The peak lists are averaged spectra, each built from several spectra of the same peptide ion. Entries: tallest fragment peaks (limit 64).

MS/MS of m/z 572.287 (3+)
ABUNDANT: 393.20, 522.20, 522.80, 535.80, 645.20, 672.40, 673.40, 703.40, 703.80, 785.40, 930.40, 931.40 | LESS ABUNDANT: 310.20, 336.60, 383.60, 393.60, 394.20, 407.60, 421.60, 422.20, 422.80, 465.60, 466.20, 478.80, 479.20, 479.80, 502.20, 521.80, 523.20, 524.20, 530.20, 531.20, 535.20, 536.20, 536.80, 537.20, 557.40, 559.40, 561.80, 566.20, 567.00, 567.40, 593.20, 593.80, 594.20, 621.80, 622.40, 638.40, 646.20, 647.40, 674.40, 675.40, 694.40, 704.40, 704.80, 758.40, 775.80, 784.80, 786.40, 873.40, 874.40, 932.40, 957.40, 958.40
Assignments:
y2	310.20
b7²⁺	393.20
b8²⁺	422.20
y8²⁺	465.60
b9²⁺	479.20
b4	502.20
y9²⁺	522.20
y4	530.20
y4 iso1	531.20
b10²⁺	535.80
b11²⁺	593.80
b12²⁺	621.80
y5	645.20
y5 iso1	646.20
b6	672.40
b6 iso1	673.40
b13-H2O²⁺	694.40
b13²⁺	703.40
y6	758.40
b14-H2O²⁺	775.80
b14²⁺	784.80
b7	785.40
b7 iso1	786.40
y7	873.40
y7 iso1	874.40
y8	930.40
y8 iso1	931.40
b9	957.40
b9 iso1	958.40
Call: RVMDAVIGDIDGYYK
Estimated probability: 99%
PTMs: none; Molecular formula: C76H119N19O24S; Calculated monoisotopic mass: 1713.8396 Da; Intensity explained: 62%; Protein match: Myoglobin (mb, Q6VN46); Location: 127-141; Species: Danio rerio; Residues whose order the peaks leave open: R1-D4, A5-V6

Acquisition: Taxon: Danio rerio. Peptides were fragmented with CID. Low-resolution MS/MS; allow 0.5 m/z on fragment masses.